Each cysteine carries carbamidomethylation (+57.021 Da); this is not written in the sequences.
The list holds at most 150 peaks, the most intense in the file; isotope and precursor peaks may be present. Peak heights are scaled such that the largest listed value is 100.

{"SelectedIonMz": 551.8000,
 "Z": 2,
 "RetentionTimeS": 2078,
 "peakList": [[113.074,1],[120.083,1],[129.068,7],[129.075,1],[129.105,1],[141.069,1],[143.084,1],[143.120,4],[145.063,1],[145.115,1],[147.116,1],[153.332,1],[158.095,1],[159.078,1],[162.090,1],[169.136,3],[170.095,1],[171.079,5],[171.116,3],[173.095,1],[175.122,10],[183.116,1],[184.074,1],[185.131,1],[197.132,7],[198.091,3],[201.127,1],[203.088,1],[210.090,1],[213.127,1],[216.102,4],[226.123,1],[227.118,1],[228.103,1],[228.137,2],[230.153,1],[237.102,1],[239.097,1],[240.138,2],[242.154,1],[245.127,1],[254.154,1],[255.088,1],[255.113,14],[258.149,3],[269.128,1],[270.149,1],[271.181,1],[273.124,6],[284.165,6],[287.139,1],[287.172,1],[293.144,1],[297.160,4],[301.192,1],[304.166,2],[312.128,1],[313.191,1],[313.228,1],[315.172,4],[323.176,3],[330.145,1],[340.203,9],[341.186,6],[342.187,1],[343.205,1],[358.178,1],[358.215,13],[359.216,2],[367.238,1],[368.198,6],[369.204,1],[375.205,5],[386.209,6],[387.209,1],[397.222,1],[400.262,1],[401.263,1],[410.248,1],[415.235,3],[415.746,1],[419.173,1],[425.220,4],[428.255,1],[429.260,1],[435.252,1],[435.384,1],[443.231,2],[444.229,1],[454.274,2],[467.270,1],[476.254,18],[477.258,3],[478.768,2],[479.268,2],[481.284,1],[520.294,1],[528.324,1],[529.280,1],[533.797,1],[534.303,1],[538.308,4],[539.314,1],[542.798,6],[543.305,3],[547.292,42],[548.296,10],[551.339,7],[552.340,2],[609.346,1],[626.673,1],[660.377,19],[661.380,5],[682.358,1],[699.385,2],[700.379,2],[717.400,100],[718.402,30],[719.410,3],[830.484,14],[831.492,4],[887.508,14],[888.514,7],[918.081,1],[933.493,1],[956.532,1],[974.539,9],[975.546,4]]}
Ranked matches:
1) GASGLGLATAER: 99%
Error: +6.9 ppm; Matched intensity: 82%; Bonds covered: 10 of 11; Residues whose order the peaks leave open: G1-A2
Interpreted peaks:
| m/z | ion |
|---|---|
| 175.122 | y1 |
| 304.166 | y2 |
| 375.205 | y3 |
| 476.254 | y4 |
| 547.292 | y5 |
| 660.377 | y6 |
| 717.400 | y7 |
| 830.484 | y8 |
| 415.746 | y8^2 |
| 887.508 | y9 |
| 974.539 | y10 |
| 129.068 | b2 |
| 216.102 | b3 |
| 273.124 | b4 |
| 386.209 | b5 |
| 443.231 | b6 |
| 158.095 | y1-NH3 |
| 287.139 | y2-NH3 |
| 358.178 | y3-NH3 |
| 529.280 | y5-H2O |
| 699.385 | y7-H2O |
| 700.379 | y7-NH3 |
| 435.252 | y9-H2O^2 |
| 956.532 | y10-H2O |
| 478.768 | y10-H2O^2 |
| 198.091 | b3-H2O |
| 255.113 | b4-H2O |
| 368.198 | b5-H2O |
| 425.220 | b6-H2O |
| 538.308 | b7-H2O |
| 609.346 | b8-H2O |
| 245.127 | a4 |
| 358.215 | a5 |
| 415.235 | a6 |
| 542.798 | parent-H2O^2 |
| 141.069 | internal-AS-H2O |
| 143.120 | internal-GL-CO |
| 145.063 | internal-SG |
| 159.078 | internal-AS |
| 171.116 | internal-GL |
| 173.095 | internal-AT |
| 185.131 | internal-LA |
| 228.137 | internal-GLG |
| 240.138 | internal-SGL-H2O |
| 242.154 | internal-GLA |
| 258.149 | internal-SGL |
| 315.172 | internal-SGLG |
| 343.205 | internal-GLAT |
| 359.216 | a5 M+1 |
| 369.204 | b5-H2O M+1 |
| 387.209 | b5 M+1 |
| 477.258 | y4 M+1 |
| 479.268 | y10-H2O^2 M+1 |
| 539.314 | b7-H2O M+1 |
| 548.296 | y5 M+1 |
| 661.380 | y6 M+1 |
| 718.402 | y7 M+1 |
| 719.410 | y7 M+2 |
| 831.492 | y8 M+1 |
| 888.514 | y9 M+1 |
| 975.546 | y10 M+1 |

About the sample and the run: organism=Homo sapiens. The method of fragmentation was HCD.